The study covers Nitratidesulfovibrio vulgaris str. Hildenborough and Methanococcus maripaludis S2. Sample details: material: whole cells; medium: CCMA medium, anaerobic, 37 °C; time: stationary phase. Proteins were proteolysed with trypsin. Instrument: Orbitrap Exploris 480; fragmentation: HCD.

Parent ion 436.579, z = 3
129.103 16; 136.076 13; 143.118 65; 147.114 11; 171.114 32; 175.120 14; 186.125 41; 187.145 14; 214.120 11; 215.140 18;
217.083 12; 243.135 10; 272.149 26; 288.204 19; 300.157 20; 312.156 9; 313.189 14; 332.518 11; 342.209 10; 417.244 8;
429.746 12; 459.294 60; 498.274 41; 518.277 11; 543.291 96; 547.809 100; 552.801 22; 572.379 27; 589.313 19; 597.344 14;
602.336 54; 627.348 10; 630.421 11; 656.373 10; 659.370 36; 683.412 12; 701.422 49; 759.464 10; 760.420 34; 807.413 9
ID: NVVHLRGDEIR
Est. probability: 99%
Runners-up: none close
Mods: none | Formula: C55H94N20O17 | Calculated mass: 1306.7106 Da | Explained intensity: 33% | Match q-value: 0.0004 | Source protein: Oxidoreductase, FAD/iron-sulfur cluster-binding domain protein (DVU_3071, Q726N5) | Location: 306-316 | Taxon: Nitratidesulfovibrio vulgaris | Precursor neutral mass: 1306.715 Da | Stretches of unproven order: L5-D8
Ion assignments: 547.809 [y(9) 2+]; 701.422 [b(6)-H2O]; 498.274 [y(8) 2+]; 186.125 [a(2)]; 288.204 [y(2)]; 175.120 [y(1)]; 597.344 [y(10) 2+]; 313.189 [b(3)]; 429.746 [y(7) 2+]; 214.120 [b(2)]; 332.518 [y(8) 3+]; 417.244 [y(3)]